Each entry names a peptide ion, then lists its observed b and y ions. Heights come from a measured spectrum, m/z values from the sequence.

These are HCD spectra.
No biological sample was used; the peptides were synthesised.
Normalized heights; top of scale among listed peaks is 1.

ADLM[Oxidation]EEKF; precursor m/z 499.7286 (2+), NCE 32
```
166.086:0.770 = y1
187.071:0.550 = b2
294.181:0.650 = y2
300.155:0.340 = b3
350.155:0.050 = y5++
406.697:0.260 = y6++
423.224:0.270 = y3
447.191:0.130 = b4
552.266:0.440 = y4
576.233:0.070 = b5
699.302:1.000 = y5
812.386:0.500 = y6
927.413:0.260 = y7
```

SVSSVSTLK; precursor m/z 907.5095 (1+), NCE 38
```
147.113:0.300 = y1
187.108:1.000 = b2
260.197:0.270 = y2
274.140:0.370 = b3
361.172:0.220 = b4
361.245:0.220 = y3
448.277:0.450 = y4
460.240:0.050 = b5
547.345:0.080 = y5
634.377:0.060 = y6
648.320:0.020 = b7
721.409:0.080 = y7
```

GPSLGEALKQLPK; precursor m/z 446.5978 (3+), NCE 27
```
147.113:0.020 = y1
155.081:0.210 = b2
242.114:0.070 = b3
244.166:0.180 = y2
357.250:0.020 = y3
399.266:0.060 = y7++
463.787:0.030 = y8++
485.308:0.040 = y4
492.298:0.530 = y9++
548.840:0.270 = y10++
592.356:1.000 = y11++
613.403:0.070 = y5
640.882:0.020 = y12++
726.487:0.050 = y6
797.524:0.070 = y7
926.567:0.010 = y8
983.588:0.100 = y9
```

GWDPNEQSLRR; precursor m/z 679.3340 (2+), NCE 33
```
175.119:0.050 = y1
244.108:0.040 = b2
330.201:0.010 = y5++
359.135:0.020 = b3
500.270:1.000 = y8++
557.784:0.020 = y9++
659.395:0.010 = y5
999.533:0.010 = y8
```

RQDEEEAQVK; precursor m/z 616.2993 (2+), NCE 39
```
147.113:0.660 = y1
246.181:0.320 = y2
285.167:0.070 = b2
394.164:0.070 = b6++
400.194:0.210 = b3
429.683:0.090 = b7++
445.277:0.080 = y4
529.237:0.190 = b4
658.279:0.460 = b5
787.322:1.000 = b6
858.359:0.890 = b7
986.417:0.940 = b8
1085.486:0.110 = b9
```

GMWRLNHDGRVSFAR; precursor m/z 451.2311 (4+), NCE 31
```
175.119:0.070 = y1
189.069:0.020 = b2
246.156:0.010 = y2
266.128:0.020 = b4++
348.849:0.090 = y9+++
393.224:0.020 = y3
396.727:0.520 = y7++
448.221:0.010 = b7++
454.241:0.230 = y8++
476.592:0.080 = y12+++
480.257:0.030 = y4
505.735:0.020 = b8++
522.770:0.100 = y9++
531.250:0.030 = b4
538.618:1.000 = y13+++
579.325:0.030 = y5
579.792:0.040 = y10++
582.299:0.060 = y14+++
636.334:0.050 = y11++
714.384:0.010 = y12++
758.377:0.050 = b6
```